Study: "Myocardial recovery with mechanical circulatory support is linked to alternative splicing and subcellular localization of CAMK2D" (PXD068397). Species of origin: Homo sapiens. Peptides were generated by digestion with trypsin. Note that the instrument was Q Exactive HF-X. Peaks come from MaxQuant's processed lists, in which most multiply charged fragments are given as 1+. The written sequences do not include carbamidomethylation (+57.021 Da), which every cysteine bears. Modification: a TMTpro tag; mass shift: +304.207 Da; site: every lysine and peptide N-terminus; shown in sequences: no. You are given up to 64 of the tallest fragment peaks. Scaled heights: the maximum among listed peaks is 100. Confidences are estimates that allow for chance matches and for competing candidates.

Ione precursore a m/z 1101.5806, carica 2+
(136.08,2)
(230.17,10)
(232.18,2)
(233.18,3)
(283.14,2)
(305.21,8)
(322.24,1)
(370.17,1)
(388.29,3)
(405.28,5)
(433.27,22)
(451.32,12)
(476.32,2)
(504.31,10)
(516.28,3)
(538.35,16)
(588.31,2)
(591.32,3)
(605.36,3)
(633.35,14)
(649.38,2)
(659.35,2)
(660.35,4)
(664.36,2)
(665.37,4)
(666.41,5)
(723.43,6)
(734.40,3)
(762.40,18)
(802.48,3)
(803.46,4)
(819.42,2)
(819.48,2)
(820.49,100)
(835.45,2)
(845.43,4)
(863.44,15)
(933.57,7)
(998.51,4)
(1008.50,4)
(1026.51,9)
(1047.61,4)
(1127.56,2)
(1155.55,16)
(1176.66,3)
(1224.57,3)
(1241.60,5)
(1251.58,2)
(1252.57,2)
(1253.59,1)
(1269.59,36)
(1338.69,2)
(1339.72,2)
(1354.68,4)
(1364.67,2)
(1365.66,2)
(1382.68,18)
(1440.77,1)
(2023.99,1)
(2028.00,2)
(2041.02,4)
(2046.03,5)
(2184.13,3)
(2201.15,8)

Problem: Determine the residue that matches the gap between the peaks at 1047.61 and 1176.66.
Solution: A difference of 129.05 is observed; it matches glutamate (E), residue mass 129.04.

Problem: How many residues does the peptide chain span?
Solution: A total of 14 residues.

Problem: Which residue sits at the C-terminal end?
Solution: Lysine [K].

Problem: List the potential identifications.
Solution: QAEETYENIPGQSK
Match confidence: 0.99

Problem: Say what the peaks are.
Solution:
ion	m/z
Imm-Y	136.08
PGQ internal	283.14
tag ion	305.21
PGQS internal	370.17
a1	405.28
b1	433.27
y1	451.32
a2	476.32
b2	504.31
y2	538.35
a3	605.36
b3	633.35
y3-17	649.38
y3	666.41
y4	723.43
a4	734.40
b4	762.40
y5-18	802.48
y5-17	803.46
y5	820.49
a5	835.45
b5-18	845.43
b5	863.44
y6	933.57
a6	998.51
b6-18	1008.50
b6	1026.51
y7	1047.61
a7	1127.56
b7	1155.55
y8	1176.66
a8	1241.60
b8-18	1251.58
b8-17	1252.57
b8	1269.59
y9	1339.72
a9	1354.68
b9-18	1364.67
b9-17	1365.66
b9	1382.68
y10	1440.77

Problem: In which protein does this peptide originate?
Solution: Importin-5 (IPO5, O00410), residues 28 to 41.

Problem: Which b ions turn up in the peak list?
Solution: b1, b2, b3, b4, b5, b6, b7, b8 and b9.

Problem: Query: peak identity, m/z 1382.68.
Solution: At m/z 1382.68 the ion is b9, which denotes the first 9 residues (QAEETYENI), charge 1+.